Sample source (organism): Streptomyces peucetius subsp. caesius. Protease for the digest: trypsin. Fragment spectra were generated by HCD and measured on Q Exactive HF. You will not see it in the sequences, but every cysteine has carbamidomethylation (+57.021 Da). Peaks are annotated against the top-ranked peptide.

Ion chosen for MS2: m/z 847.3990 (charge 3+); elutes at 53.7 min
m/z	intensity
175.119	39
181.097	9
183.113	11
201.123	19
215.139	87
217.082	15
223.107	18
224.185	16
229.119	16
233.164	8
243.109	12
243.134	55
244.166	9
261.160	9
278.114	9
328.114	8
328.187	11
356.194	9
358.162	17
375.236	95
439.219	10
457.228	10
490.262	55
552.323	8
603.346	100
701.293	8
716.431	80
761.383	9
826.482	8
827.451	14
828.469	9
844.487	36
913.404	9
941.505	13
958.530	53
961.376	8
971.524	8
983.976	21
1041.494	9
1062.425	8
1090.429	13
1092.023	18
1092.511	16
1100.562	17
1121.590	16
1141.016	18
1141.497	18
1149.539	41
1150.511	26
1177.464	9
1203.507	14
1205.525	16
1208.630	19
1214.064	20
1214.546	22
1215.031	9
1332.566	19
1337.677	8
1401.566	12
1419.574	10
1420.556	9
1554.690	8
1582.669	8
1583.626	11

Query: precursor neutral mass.
From (m/z − 1.00728) × 3 we get 2539.175 Da.

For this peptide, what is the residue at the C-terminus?
Arginine, R.

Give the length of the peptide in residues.
The peptide has 22 residues.

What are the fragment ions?
y1 +R (175.12); y3 +SL (375.24); y4 +D (490.26); y5 +L (603.35); y6 +L (716.43); y7 +Q (844.49); y8 +N (958.53); y9 +Y (1121.59); y10 +S (1208.63); y11 +E (1337.68); y17++ (983.98); y18++ +D (1041.49); y19++ +T (1092.02); y20++ +D (1149.54); y21++ +E (1214.06); b2 +IE (243.13); b3 +D (358.16); b11 (1203.51); b12 +E (1332.57); b13 +S (1419.57); b14 +Y (1582.67); y7-H2O (826.48); y7-NH3 (827.45); y8-NH3 (941.51); y20-NH3++ (1141.02); y21-NH3++ (1205.53); b13-H2O (1401.57); b13-H2O++ (701.29); a2 (215.14); internal SL-H2O (183.11); internal SL (201.12); internal DT (217.08); internal LD (229.12); internal NQ (243.11); internal YN (278.11); internal NQL (356.19)

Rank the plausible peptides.
IEDTDAARDSEESYNQLLDSLR
Assignment confidence: 99%

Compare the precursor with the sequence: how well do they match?
Expected m/z 847.3964; deviation +3.0 ppm.